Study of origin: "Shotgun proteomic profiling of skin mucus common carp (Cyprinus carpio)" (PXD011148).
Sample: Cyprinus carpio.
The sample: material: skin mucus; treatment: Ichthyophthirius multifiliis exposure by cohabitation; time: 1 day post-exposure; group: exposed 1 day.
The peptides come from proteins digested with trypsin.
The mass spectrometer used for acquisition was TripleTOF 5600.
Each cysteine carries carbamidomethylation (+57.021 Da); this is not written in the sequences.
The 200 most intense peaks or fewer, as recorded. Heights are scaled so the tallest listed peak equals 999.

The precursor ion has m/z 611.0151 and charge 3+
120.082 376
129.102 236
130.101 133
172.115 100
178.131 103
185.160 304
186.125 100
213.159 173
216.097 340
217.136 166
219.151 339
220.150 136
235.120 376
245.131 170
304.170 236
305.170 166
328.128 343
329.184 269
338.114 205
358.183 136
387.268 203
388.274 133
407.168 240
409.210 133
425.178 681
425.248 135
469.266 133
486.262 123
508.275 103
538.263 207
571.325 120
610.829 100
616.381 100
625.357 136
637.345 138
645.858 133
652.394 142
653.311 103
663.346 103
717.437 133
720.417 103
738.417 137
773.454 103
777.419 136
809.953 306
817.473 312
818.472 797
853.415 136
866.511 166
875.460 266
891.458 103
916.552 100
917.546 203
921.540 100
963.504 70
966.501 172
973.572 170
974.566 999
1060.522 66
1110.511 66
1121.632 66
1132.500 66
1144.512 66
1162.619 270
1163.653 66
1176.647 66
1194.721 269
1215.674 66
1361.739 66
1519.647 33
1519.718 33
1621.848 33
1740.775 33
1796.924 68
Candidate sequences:
* VITNIKPVLDTVLPHDG, near certain, 99%
Calculated mass: 1830.0251 Da | Explained intensity: 27% | Backbone bonds with an ion: 9 of 16 | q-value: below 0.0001 | From protein: Uncharacterized LOC109058446 (apoa2, A0A8C2GIT7) | Observed mass: 1830.023 Da | Order not shown by the fragments: V1-I2, T3-I5, P7-V8, D10-T11, H15-G17
Ion assignments: 328.128 is y3 | 425.178 is y4 | 538.263 is y5 | 853.415 is y8 | 966.501 is y9 | 1162.619 is y11 | 645.858 is y12++ | 809.953 is y15++ | 213.159 is b2 | 1194.721 is b11 | 407.168 is y4-H2O | 637.345 is y12-NH3++ | 652.394 is b6-NH3 | 329.184 is internal-ITN | 625.357 is internal-PVLDTV